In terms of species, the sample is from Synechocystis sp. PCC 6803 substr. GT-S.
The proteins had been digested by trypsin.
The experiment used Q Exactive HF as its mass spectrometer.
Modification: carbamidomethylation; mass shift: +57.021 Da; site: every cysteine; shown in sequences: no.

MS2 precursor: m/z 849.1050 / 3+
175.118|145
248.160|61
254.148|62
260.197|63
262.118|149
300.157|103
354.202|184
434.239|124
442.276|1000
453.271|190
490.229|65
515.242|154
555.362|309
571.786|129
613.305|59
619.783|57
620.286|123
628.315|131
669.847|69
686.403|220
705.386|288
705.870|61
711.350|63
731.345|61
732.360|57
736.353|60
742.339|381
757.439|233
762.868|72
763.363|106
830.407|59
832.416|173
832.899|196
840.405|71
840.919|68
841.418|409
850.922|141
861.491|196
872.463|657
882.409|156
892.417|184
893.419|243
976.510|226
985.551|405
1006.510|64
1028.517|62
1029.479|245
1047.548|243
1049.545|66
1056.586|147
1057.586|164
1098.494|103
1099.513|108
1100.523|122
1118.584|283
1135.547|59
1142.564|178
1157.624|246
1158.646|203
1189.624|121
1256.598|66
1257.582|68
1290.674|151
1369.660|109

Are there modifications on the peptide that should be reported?
No, there is none to report.

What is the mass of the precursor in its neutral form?
2544.293 Da = 3 × (m/z − 1.00728).

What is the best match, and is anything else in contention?
IHFSPDGQFLLTAAADGVGTLWTK
Confidence: 99%
Alternative assignments: nothing close

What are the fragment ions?
mz,ion
248.160,y2
434.239,y3
515.242,b9++
571.786,b10++
669.847,b12-H2O++
705.386,y6
861.491,y8
882.409,b8
976.510,y9
1029.479,b9
1047.548,y10
1118.584,y11
1142.564,b10
1189.624,y12
1290.674,y13

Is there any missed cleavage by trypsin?
Zero missed sites.

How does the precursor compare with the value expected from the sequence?
-3.2 ppm, based on a calculated m/z of 849.1077.

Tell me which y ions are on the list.
y2, y3, y6, y8, y9, y10, y11, y12 and y13.